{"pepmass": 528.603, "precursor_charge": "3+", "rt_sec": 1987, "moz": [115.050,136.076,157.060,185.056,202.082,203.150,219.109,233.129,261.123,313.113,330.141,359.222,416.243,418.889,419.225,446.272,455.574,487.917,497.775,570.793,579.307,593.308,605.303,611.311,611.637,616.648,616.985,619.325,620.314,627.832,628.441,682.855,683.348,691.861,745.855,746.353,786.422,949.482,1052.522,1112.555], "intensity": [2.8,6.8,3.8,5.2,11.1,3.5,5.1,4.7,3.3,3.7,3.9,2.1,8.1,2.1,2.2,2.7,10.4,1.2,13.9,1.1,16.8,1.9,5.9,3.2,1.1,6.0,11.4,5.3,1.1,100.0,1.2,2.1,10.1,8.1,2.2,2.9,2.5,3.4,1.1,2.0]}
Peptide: SNQPYYNSR[Dimethyl]GVSR[Dimethyl]
P(correct): 0.85
Formula: C68H106N22O22; Theoretical neutral mass: 1582.7852 Da; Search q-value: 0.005; Protein: Caprin-1 (CAPRIN1, Q14444); Protein's organism: Homo sapiens; Precursor neutral mass: 1582.787 Da
Matched peaks: 627.832 y_10(2+), 579.307 y_9(2+), 497.775 y_8(2+), 202.082 b_2, 683.348 y_11-17(2+), 416.243 y_7(2+), 691.861 y_11(2+), 136.076 Y immonium, 619.325 y_10-17(2+), 185.056 b_2-17, 233.129 int PY-28, 330.141 b_3, 313.113 b_3-17, 203.150 y_1, 261.123 int PY, 446.272 y_4, 419.225 y_10(3+) 13C, 359.222 y_6(2+), 682.855 y_11-18(2+), 418.889 y_10(3+), 570.793 y_9-17(2+)

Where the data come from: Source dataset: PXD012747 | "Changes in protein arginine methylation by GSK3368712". The biological material was derived from Homo sapiens. Cleaved with trypsin. The experiment used HCD for fragmentation.